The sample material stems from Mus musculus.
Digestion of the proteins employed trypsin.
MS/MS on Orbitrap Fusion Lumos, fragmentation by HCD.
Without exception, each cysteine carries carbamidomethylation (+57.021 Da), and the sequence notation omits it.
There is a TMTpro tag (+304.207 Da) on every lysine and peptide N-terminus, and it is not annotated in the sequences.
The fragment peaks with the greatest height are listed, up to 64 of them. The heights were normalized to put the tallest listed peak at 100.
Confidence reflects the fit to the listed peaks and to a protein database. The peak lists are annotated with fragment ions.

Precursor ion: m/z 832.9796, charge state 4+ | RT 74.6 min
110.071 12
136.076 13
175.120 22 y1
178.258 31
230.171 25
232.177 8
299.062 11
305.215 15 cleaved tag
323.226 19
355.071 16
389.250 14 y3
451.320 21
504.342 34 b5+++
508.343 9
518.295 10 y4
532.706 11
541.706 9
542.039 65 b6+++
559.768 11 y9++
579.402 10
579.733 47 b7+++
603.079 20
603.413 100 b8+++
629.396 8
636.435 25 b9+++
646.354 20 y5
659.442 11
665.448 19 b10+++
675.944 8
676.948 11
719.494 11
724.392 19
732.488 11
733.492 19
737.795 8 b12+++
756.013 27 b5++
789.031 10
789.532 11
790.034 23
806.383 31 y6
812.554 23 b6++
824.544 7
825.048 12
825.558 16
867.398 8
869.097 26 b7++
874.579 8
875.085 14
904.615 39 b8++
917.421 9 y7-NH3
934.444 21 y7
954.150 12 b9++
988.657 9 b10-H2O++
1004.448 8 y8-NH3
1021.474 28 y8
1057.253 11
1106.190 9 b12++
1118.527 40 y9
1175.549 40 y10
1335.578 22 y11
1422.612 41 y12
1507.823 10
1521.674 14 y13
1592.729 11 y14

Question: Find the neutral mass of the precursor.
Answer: The value is 3327.889 Da, the product of (m/z − 1.00728) and 4.

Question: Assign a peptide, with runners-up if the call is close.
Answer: KLVKEIIAVSCGPSQCQETIR [secure]

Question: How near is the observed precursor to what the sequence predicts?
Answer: Error in ppm: +1.9 (calculated m/z 832.9780).

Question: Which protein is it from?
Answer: Electron transfer flavoprotein subunit beta (Etfb, Q9DCW4), residues 56 to 76 (other genes whose proteins hold it: 1).